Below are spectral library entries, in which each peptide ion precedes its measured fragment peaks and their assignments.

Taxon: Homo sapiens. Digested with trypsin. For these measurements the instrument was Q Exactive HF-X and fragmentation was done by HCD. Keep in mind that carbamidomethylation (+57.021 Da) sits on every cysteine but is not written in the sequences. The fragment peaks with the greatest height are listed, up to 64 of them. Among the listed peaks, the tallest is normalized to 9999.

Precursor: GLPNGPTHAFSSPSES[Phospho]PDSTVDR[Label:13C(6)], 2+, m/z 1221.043
204.0867 = 475
274.0924 = 430
278.1921 = 1209
296.1656 = 393 (y2)
300.3684 = 356
310.1816 = 444
331.1956 = 397
395.2356 = 357 (y3)
442.2713 = 385
583.3156 = 2680 (y5)
675.3263 = 364
774.3873 = 721 (b8)
795.3958 = 3388 (y7)
845.4255 = 1311 (b9)
864.4160 = 456 (y8-H3PO4)
910.4086 = 555
962.3943 = 369 (y8)
981.4601 = 925 (y19-H3PO4++)
992.4918 = 768 (b10)
1025.3942 = 356
1030.4485 = 511 (y19++)
1077.9926 = 508
1078.5029 = 1041
1078.9760 = 769
1079.5254 = 511 (b11)
1087.0022 = 4022 (y21-H3PO4++)
1096.4966 = 379
1118.4760 = 512
1126.9784 = 534 (y21-H2O++)
1135.9939 = 1801 (y21++)
1148.5483 = 596 (b12-H2O)
1150.5232 = 363
1154.5227 = 361
1157.5352 = 361
1163.0596 = 1417
1163.5396 = 2570
1164.0245 = 1663
1166.5563 = 837 (b12)
1172.0583 = 9999 (parent-H3PO4++)
1173.5270 = 1251
1177.5399 = 1806 (y11-H3PO4)
1178.5282 = 621
1181.0625 = 738
1203.5400 = 713
1212.0438 = 945 (parent-H2O++)
1212.5308 = 1503 (parent-NH3++)
1264.5604 = 465 (y12-H3PO4)
1275.5179 = 681 (y11)
1351.6199 = 967 (y13-H3PO4)
1449.6096 = 762
1452.6959 = 502
1479.6807 = 599 (b15)
1480.6655 = 477
1498.6980 = 945 (y14-H3PO4)
1499.6792 = 659
1548.7188 = 1239 (b16-H3PO4)
1550.7001 = 547
1569.7083 = 676 (y15-H3PO4)
1570.7218 = 742 (y15-H3PO4 iso1)
1596.6501 = 441 (y14)
1667.7031 = 389 (y15)
1760.7906 = 366 (b18-H3PO4)
1761.7689 = 507
1859.7583 = 383
ID confidence: 99%

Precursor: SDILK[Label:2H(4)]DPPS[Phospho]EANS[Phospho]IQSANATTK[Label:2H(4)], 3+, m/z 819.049
203.0672 = 1023 (b2)
246.2118 = 999 (int. LK[Label:2H(4)])
252.1863 = 1165 (y2)
316.1511 = 6420 (b3)
353.2335 = 1456 (y3)
401.2257 = 1960
403.7201 = 906 (y8-H2O++)
424.2716 = 1002 (y4)
429.2348 = 2192 (b4)
508.0047 = 1170
516.2531 = 887
523.7152 = 1230
524.2198 = 1368
538.3137 = 1463 (y5)
560.8007 = 1266 (y11-H3PO4++)
578.2587 = 1308
580.3188 = 1368
609.3547 = 2688 (y6)
645.2956 = 1835
647.2784 = 1233
658.3846 = 957
661.8311 = 1618
675.3770 = 969
676.3830 = 8173 (b6)
695.3765 = 1155
696.3847 = 8036 (y7)
754.0598 = 1031
760.3214 = 2563
770.3764 = 2091
773.4366 = 914 (b7)
783.8989 = 915
787.3703 = 1791
792.4050 = 3376
806.4329 = 1777 (y8-H2O)
807.4203 = 3791 (y8-NH3)
823.4393 = 1115
824.4448 = 9999 (y8)
831.3628 = 1937
832.3803 = 1069
832.8806 = 1432
841.3934 = 3181 (y16-H3PO4++)
849.9169 = 847
890.3745 = 1229 (y16++)
937.5355 = 1730 (y9)
938.5238 = 878
946.3775 = 1255
948.4460 = 1008
971.5357 = 995
972.5328 = 1012
973.9334 = 1094
1006.5537 = 1782 (y10-H3PO4)
1007.5306 = 1360
1046.4238 = 941
1068.5518 = 961 (b10-H3PO4)
1104.5350 = 925 (y10)
1117.5435 = 869
1120.5891 = 1947 (y11-H3PO4)
1130.4330 = 937
1139.5951 = 1420 (b11-H3PO4)
1218.5406 = 834
1241.4611 = 1152
1253.6346 = 983 (b12-H3PO4)
1259.4806 = 2319
1370.5242 = 930
ID confidence: 99%

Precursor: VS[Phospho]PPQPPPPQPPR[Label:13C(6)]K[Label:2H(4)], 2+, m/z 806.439
210.1112 = 464
226.1191 = 523 (int. PQ)
235.1199 = 285
238.1560 = 1160
266.1514 = 746 (b3-H3PO4)
278.1922 = 449
309.1562 = 790
323.1720 = 856 (int. PPQ)
342.1295 = 522
380.2307 = 604
392.1920 = 444
415.2703 = 266 (y7++)
420.1849 = 707
463.2676 = 377
474.2374 = 575
491.2626 = 3733 (b5-H3PO4)
507.3651 = 1042 (y4)
512.3217 = 2259 (y9++)
514.2366 = 268
517.2703 = 445
525.7760 = 679
559.3665 = 606
564.3824 = 411
588.3157 = 688 (b6-H3PO4)
610.3929 = 292
619.4008 = 365
620.9066 = 411
644.3315 = 270
658.8816 = 284
659.3815 = 1212
660.8909 = 1106
664.4047 = 265
667.3846 = 289
668.3871 = 511
669.8944 = 657
670.3408 = 670
670.6773 = 441
671.0096 = 275
673.4061 = 3830 (y12++)
699.3644 = 485
707.3639 = 724
708.3556 = 3288
708.8704 = 870
717.3597 = 323
721.9135 = 1168
739.8428 = 283
740.3260 = 305
749.4418 = 435
757.4540 = 6440 (parent-H3PO4++)
758.4750 = 1625
758.8682 = 688
829.5386 = 703 (y7)
847.4247 = 537
857.4453 = 358
891.5197 = 474
918.4692 = 476
926.5897 = 1931 (y8)
981.5266 = 271
1007.5247 = 316 (b10-H3PO4)
1022.6323 = 286
1023.6367 = 9999 (y9)
1023.8841 = 305
1151.6842 = 500 (y10)
1248.7494 = 3813 (y11)
ID confidence: 99%

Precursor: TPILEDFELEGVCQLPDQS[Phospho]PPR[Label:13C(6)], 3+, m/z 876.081
213.0874 = 322 (int. PD)
214.1542 = 282
243.1347 = 563 (int. LE)
272.0692 = 383
278.1909 = 286 (y2)
289.0969 = 3879 (int. CQ)
300.1560 = 292 (int. LEG)
312.1923 = 691 (b3)
317.1275 = 329 (int. GVC)
375.2451 = 5610 (y3)
392.7068 = 984 (y7-H3PO4++)
402.1806 = 750 (int. CQL)
410.1678 = 580
425.2777 = 505 (b4)
441.6952 = 2595 (y7++)
444.2678 = 529 (y4-H3PO4)
453.2720 = 594 (int. PILE)
498.2351 = 350 (y8++)
529.7763 = 438
542.2448 = 472 (y4)
554.3200 = 851 (b5)
555.3066 = 327
568.2974 = 608 (int. PILED)
572.3253 = 1603 (y5-H3PO4)
594.2980 = 482
622.8080 = 877
634.2698 = 321
653.2789 = 346 (y5-NH3)
669.3491 = 941 (b6)
670.3029 = 634 (y5)
672.3413 = 327
687.3563 = 556 (y6-H3PO4)
715.3515 = 400
767.3737 = 299
783.4007 = 384
784.4059 = 9999 (y7-H3PO4)
788.4064 = 345
798.4005 = 435 (b7-H2O)
802.4207 = 583
816.4156 = 820 (b7)
844.4119 = 560
873.4321 = 316
881.3801 = 475
882.3834 = 9135 (y7)
897.4919 = 1285 (y8-H3PO4)
927.4493 = 690 (b8-H2O)
945.4581 = 3552 (b8)
957.4936 = 383
995.4672 = 1125 (y8)
1008.5290 = 454
1025.5460 = 573 (y9-H3PO4)
1040.5332 = 646 (b9-H2O)
1058.5426 = 1993 (b9)
1086.5383 = 389
1106.5001 = 653 (y9-NH3)
1169.5797 = 524 (b10-H2O)
1185.5824 = 1116 (y10-H3PO4)
1187.5854 = 1615 (b10)
1226.6002 = 971 (b11-H2O)
1244.6083 = 3110 (b11)
1266.5330 = 409 (y10-NH3)
1283.5626 = 637 (y10)
1325.6536 = 407 (b12-H2O)
1343.6744 = 1044 (b12)
ID confidence: 98%